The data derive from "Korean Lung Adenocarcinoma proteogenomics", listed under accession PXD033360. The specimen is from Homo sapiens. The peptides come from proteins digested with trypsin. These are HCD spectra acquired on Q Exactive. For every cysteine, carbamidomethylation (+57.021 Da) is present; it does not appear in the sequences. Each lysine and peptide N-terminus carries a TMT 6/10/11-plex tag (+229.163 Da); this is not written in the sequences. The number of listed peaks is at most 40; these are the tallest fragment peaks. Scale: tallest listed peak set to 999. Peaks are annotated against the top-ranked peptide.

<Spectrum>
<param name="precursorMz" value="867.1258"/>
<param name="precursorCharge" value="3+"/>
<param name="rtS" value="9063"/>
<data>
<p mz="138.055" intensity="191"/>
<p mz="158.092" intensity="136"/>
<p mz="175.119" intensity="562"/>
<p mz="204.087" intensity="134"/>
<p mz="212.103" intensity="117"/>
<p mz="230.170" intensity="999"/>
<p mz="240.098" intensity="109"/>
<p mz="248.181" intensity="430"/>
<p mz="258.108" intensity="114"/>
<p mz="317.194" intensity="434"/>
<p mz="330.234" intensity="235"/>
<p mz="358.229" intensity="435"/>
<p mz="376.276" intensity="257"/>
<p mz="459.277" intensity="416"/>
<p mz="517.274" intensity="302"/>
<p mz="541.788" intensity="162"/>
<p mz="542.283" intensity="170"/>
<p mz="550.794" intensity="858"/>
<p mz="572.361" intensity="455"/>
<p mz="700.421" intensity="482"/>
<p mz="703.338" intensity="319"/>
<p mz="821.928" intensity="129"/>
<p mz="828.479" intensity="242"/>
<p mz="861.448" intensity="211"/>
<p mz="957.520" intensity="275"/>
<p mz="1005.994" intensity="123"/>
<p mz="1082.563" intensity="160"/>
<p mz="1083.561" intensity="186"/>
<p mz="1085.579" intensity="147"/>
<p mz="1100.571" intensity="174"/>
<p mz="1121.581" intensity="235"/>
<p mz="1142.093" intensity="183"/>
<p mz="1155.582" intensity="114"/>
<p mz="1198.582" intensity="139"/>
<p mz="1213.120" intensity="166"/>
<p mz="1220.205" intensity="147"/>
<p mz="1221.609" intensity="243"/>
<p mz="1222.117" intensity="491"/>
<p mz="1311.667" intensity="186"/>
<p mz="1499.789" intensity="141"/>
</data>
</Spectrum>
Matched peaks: 230.170 -> tag ion, 550.794 -> y10(2+), 175.119 -> y1, 700.421 -> b4, 572.361 -> b3, 358.229 -> b1, 317.194 -> y3, 459.277 -> b2, 703.338 -> y7, 517.274 -> y5, 957.520 -> b6, 828.479 -> b5, 330.234 -> a1, 1121.581 -> y20(2+), 861.448 -> parent-17(3+), 1311.667 -> y12-17, 1083.561 -> y10-17, 1142.093 -> b18(2+), 1100.571 -> y10, 542.283 -> y10-17(2+), 1213.120 -> b20(2+), 541.788 -> y10-18(2+), 1082.563 -> y10-18, 1085.579 -> b7, 1499.789 -> b11, 1198.582 -> y11-17, 158.092 -> y1-17, 821.928 -> y15(2+), 1005.994 -> y18-17(2+), 1155.582 -> b8-17, 258.108 -> internal QE, 240.098 -> internal QE-18
Candidate peptides:
1) QTLQQEQSVLDQLRGEAEAAR [99%]
Chemical formula: C105[13C]4H184N33[15N]O39 | Theoretical neutral mass: 2598.3564 Da | Mass error: -0.3 ppm | Matched intensity: 82% | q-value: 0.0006 | Protein's organism: Homo sapiens | Observed mass: 2598.356 Da | Order not fixed by the main ion series: S8-D11, Q12-R14, G15-E16, A17-E18